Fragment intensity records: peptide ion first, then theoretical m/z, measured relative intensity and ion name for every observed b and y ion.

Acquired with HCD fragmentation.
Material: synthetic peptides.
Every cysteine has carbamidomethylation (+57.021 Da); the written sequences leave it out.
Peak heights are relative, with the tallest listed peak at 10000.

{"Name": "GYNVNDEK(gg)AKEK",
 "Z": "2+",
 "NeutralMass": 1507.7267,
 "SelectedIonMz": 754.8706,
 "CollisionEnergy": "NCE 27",
 "mz": [147.113, 221.092, 276.155, 335.135, 404.250, 434.203, 475.287, 538.273, 548.246, 587.807, 644.828, 663.273, 681.818, 717.425, 726.360, 792.316, 846.468, 961.495, 1034.454, 1075.538, 1105.491, 1174.606, 1233.586, 1288.649, 1362.628],
 "rel": [1100, 2000, 1700, 5898, 1300, 1700, 1400, 900, 300, 1700, 7998, 700, 500, 1500, 1801, 300, 2300, 2900, 700, 10000, 700, 2600, 900, 1500, 800],
 "ion": ["y1", "b2", "y2", "b3", "y3", "b4", "y4", "y8(2+)", "b5", "y9(2+)", "y10(2+)", "b6", "b11(2+)", "y5", "y11(2+)", "b7", "y6", "y7", "b8", "y8", "b9", "y9", "b10", "y10", "b11"]}

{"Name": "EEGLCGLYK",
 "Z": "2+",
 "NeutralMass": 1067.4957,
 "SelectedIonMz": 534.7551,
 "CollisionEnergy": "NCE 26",
 "mz": [147.113, 259.092, 310.176, 316.114, 320.660, 377.202, 405.713, 423.260, 480.282, 640.312, 753.396, 810.418, 939.460],
 "rel": [1899, 1100, 2900, 300, 500, 600, 1000, 400, 5298, 10000, 700, 6001, 300],
 "ion": ["y1", "b2", "y2", "b3", "y5(2+)", "y6(2+)", "y7(2+)", "y3", "y4", "y5", "y6", "y7", "y8"]}

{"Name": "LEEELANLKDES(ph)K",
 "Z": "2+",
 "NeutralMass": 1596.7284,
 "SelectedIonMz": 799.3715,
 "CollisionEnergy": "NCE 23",
 "mz": [243.134, 501.219, 799.360, 984.440],
 "rel": [100, 100, 10000, 100],
 "ion": ["b2", "b4", "y6", "y8"]}

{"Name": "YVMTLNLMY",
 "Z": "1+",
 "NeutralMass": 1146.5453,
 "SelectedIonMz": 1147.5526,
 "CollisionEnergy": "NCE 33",
 "mz": [182.081, 263.139, 313.122, 394.180, 495.227, 608.311, 722.354, 835.438],
 "rel": [300, 10000, 1300, 2600, 3401, 1000, 1700, 2900],
 "ion": ["y1", "b2", "y2", "b3", "b4", "b5", "b6", "b7"]}

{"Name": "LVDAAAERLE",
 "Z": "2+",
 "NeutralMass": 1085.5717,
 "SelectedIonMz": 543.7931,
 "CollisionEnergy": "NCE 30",
 "mz": [148.060, 213.160, 328.187, 399.224, 413.725, 417.246, 470.261, 487.251, 546.288, 617.325, 688.362, 759.400, 874.427, 939.526, 973.495],
 "rel": [200, 3000, 1600, 600, 500, 300, 300, 100, 900, 2800, 3101, 2900, 10000, 200, 2100],
 "ion": ["y1", "b2", "b3", "b4", "b8(2+)", "y3", "b5", "y9(2+)", "y4", "y5", "y6", "y7", "y8", "b9", "y9"]}

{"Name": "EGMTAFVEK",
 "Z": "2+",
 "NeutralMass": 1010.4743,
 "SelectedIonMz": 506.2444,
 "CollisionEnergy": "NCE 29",
 "mz": [147.113, 187.071, 276.155, 318.112, 347.692, 375.224, 413.212, 522.292, 593.329, 694.377, 825.417, 882.439],
 "rel": [2400, 1801, 3899, 300, 700, 3701, 600, 9199, 10000, 9902, 1600, 1200],
 "ion": ["y1", "b2", "y2", "b3", "y6(2+)", "y3", "y7(2+)", "y4", "y5", "y6", "y7", "y8"]}

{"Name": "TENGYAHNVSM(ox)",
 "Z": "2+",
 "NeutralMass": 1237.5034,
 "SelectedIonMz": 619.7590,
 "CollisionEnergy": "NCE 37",
 "mz": [166.053, 231.098, 253.085, 345.140, 402.162, 466.197, 537.236, 603.255, 674.293, 773.321, 837.356, 887.364, 894.377, 986.433, 1008.420],
 "rel": [10000, 8599, 9199, 300, 400, 600, 700, 2700, 1600, 1100, 500, 2000, 1200, 600, 1200],
 "ion": ["y1", "b2", "y2", "b3", "b4", "y4", "b10(2+)", "y5", "y6", "b7", "y7", "b8", "y8", "b9", "y9"]}

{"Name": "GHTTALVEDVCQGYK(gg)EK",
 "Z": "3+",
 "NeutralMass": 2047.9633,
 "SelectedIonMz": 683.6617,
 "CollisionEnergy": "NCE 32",
 "mz": [147.113, 195.088, 276.155, 291.156, 296.135, 340.690, 341.182, 397.183, 405.211, 433.722, 462.725, 468.220, 513.737, 518.293, 581.304, 592.274, 680.373, 681.357, 738.378, 809.415, 866.437, 924.442, 1023.511, 1026.467, 1125.536, 1183.541, 1240.563, 1369.605, 1468.674],
 "rel": [1200, 3000, 1000, 300, 1500, 600, 200, 500, 500, 200, 600, 3401, 1600, 3999, 9199, 800, 6401, 4099, 10000, 2100, 3301, 8198, 2200, 7402, 1200, 400, 1100, 900, 300],
 "ion": ["y1", "b2", "y2", "b6(2+)", "b3", "b7(2+)", "y4(2+)", "b4", "b8(2+)", "y6(2+)", "b9(2+)", "b5", "y7(2+)", "y3", "b6", "b11(2+)", "b7", "y4", "y5", "b8", "y6", "b9", "b10", "y7", "y8", "b11", "y9", "y10", "y11"]}

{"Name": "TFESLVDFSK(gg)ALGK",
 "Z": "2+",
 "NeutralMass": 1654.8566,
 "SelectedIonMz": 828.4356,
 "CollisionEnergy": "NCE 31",
 "mz": [147.113, 204.134, 249.123, 317.218, 378.166, 388.255, 465.198, 539.798, 578.282, 596.340, 630.393, 639.856, 677.350, 704.378, 717.425, 777.912, 792.377, 864.494, 979.521, 1078.589, 1191.673, 1278.705, 1407.748],
 "rel": [700, 2500, 5898, 1200, 2700, 1600, 1801, 500, 1200, 400, 1200, 700, 700, 900, 2200, 400, 400, 3000, 9902, 10000, 2700, 3501, 2300],
 "ion": ["y1", "y2", "b2", "y3", "b3", "y4", "b4", "y9(2+)", "b5", "y10(2+)", "y5", "y11(2+)", "b6", "y12(2+)", "y6", "y13(2+)", "b7", "y7", "y8", "y9", "y10", "y11", "y12"]}

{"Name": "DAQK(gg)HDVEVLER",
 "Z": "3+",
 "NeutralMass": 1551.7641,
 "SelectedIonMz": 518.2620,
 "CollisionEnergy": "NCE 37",
 "mz": [175.119, 187.071, 209.126, 258.661, 304.162, 315.130, 323.182, 347.667, 417.246, 498.759, 516.314, 619.828, 645.357, 719.376, 744.425, 809.354, 859.452, 996.511],
 "rel": [5601, 2800, 300, 300, 1700, 700, 900, 500, 6602, 3401, 8301, 1300, 10000, 700, 4900, 600, 7202, 5098],
 "ion": ["y1", "b2", "y3(2+)", "y4(2+)", "y2", "b3", "y5(2+)", "b5(2+)", "y3", "y8(2+)", "y4", "y9(2+)", "y5", "y11(2+)", "y6", "b6", "y7", "y8"]}

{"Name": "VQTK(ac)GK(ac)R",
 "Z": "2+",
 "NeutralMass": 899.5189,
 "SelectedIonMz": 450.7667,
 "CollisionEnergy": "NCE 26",
 "mz": [175.119, 228.134, 286.679, 329.182, 337.203, 345.224, 401.233, 402.246, 499.287, 572.352, 673.399, 801.458],
 "rel": [400, 3999, 200, 400, 1200, 200, 1200, 2500, 100, 1899, 10000, 400],
 "ion": ["y1", "b2", "y4(2+)", "b3", "y5(2+)", "y2", "y6(2+)", "y3", "b4", "y4", "y5", "y6"]}

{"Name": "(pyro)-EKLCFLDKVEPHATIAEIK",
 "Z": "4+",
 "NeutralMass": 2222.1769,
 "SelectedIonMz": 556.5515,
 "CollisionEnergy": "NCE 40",
 "mz": [147.113, 240.134, 257.128, 260.197, 287.184, 353.218, 387.204, 389.239, 441.756, 460.277, 490.282, 493.587, 513.249, 517.266, 550.948, 558.299, 570.986, 604.338, 622.821, 624.329, 660.317, 668.385, 671.347, 674.408, 725.899, 739.877, 745.445, 773.401, 775.395, 782.441, 825.919, 882.504, 888.428, 917.980, 979.557, 992.532, 1016.523, 1108.600, 1115.592, 1207.668, 1244.634],
 "rel": [10000, 7002, 100, 8701, 100, 4600, 1300, 700, 2100, 2700, 2300, 1400, 3201, 600, 1000, 400, 100, 300, 600, 400, 2200, 300, 700, 1899, 600, 600, 2600, 700, 700, 200, 800, 700, 1100, 200, 1500, 100, 500, 400, 200, 200, 500],
 "ion": ["y1", "b2", "b4(2+)", "y2", "y5(2+)", "b3", "b6(2+)", "y3", "y8(2+)", "y4", "y9(2+)", "b12(3+)", "b4", "b13(3+)", "b14(3+)", "b9(2+)", "y15(3+)", "y11(2+)", "b10(2+)", "y16(3+)", "b5", "y12(2+)", "b11(2+)", "y6", "y13(2+)", "b12(2+)", "y7", "b6", "b13(2+)", "y14(2+)", "b14(2+)", "y8", "b7", "b16(2+)", "y9", "y17(2+)", "b8", "y10", "b9", "y11", "b10"]}

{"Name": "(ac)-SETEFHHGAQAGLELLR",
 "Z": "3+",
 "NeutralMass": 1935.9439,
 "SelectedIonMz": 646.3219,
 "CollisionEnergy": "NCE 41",
 "mz": [130.050, 175.119, 259.092, 288.203, 360.140, 387.159, 401.287, 455.688, 484.199, 489.183, 519.717, 530.330, 582.828, 583.747, 636.251, 643.414, 651.357, 700.435, 724.891, 771.472, 773.310, 839.937, 899.531, 910.369, 967.390, 970.568, 1027.589, 1038.427, 1164.648, 1301.707],
 "rel": [7402, 10000, 800, 2100, 2200, 200, 5400, 500, 400, 700, 400, 3999, 2500, 400, 200, 1400, 300, 5298, 100, 4600, 400, 100, 1700, 200, 300, 1700, 7300, 300, 3799, 200],
 "ion": ["b1", "y1", "b2", "y2", "b3", "b6(2+)", "y3", "b7(2+)", "b8(2+)", "b4", "b9(2+)", "y4", "y11(2+)", "b10(2+)", "b5", "y5", "y12(2+)", "y6", "y13(2+)", "y7", "b6", "y15(2+)", "y8", "b7", "b8", "y9", "y10", "b9", "y11", "y12"]}